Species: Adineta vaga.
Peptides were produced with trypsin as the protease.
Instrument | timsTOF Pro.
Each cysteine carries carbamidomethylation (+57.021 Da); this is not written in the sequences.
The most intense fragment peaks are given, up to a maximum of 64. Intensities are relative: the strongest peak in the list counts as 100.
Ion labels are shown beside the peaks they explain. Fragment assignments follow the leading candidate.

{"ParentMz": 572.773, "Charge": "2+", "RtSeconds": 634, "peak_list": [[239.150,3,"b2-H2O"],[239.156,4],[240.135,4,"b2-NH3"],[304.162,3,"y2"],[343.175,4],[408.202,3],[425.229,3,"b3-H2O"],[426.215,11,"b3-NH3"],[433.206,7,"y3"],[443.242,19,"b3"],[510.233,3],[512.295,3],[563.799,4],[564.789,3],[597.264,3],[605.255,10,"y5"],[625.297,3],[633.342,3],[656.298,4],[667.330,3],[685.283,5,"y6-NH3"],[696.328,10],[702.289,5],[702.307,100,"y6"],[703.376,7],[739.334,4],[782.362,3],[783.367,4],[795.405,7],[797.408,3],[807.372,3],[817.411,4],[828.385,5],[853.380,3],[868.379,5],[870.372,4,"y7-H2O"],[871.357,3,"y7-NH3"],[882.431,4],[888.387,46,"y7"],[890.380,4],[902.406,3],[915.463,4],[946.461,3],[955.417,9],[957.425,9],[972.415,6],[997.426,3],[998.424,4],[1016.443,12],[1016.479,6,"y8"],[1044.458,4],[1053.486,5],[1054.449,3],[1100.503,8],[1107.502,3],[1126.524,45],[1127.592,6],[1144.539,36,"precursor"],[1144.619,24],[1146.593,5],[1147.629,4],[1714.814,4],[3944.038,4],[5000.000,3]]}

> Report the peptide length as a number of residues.
The peptide has 9 residues.

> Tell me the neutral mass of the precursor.
1143.531 Da, found by subtracting 1.00728 from the m/z and multiplying the difference by 2.

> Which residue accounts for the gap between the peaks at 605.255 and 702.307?
The step is 97.052; proline (P) has residue mass 97.053 and matches it.

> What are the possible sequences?
1. QKWPGDEER 99%

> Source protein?
Alpha-1,4 glucan phosphorylase (XAT740_LOCUS7329, A0A813YQ63, Adineta ricciae), residues 457 to 465; number of other genes with the same peptide: 7.